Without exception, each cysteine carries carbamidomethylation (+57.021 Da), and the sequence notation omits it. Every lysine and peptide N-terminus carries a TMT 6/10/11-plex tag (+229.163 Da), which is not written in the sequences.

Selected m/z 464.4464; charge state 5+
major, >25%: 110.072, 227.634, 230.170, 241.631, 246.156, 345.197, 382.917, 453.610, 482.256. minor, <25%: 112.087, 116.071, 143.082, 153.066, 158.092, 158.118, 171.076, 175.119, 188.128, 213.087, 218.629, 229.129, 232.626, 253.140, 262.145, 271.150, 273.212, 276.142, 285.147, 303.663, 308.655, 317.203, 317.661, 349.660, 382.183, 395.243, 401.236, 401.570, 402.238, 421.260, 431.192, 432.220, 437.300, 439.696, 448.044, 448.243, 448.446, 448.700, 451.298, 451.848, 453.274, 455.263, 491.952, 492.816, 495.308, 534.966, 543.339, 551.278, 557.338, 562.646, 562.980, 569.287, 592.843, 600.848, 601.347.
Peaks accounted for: {"175.119": "y1 +R", "246.156": "y2 +A", "432.220": "y4 +GE", "395.243": "y5++ +K", "382.917": "y6+++ +K", "421.260": "y7+++ +D", "453.610": "y8+++ +P", "491.952": "y9+++ +D", "534.966": "y10+++ +E", "345.197": "b1 +D", "482.256": "b2 +H", "241.631": "b2++", "569.287": "b3 +S", "285.147": "b3++", "158.092": "y1-NH3", "229.129": "y2-NH3", "232.626": "b2-H2O++", "551.278": "b3-H2O", "276.142": "b3-H2O++", "349.660": "b4-H2O++", "317.203": "a1", "213.087": "int. DP", "110.072": "imm(H)", "112.087": "imm(R-NH3)", "230.170": "tag ion"}
Ranking:
  DHSM[Oxidation]EDPDKKGEAR	99%
Molecular formula: C88[13C]12H163N24[15N]3O33S
Matched intensity: 59%
Source protein: (E3-independent) E2 ubiquitin-conjugating enzyme UBE2O (Ube2o, Q6ZPJ3)
Protein's organism: Mus musculus
Measured neutral mass: 2317.196 Da
Order taken from the database: G11-E12

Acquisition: The sample was taken from Mus musculus. Peptides were produced with trypsin as the protease. Acquisition: HCD on Q Exactive.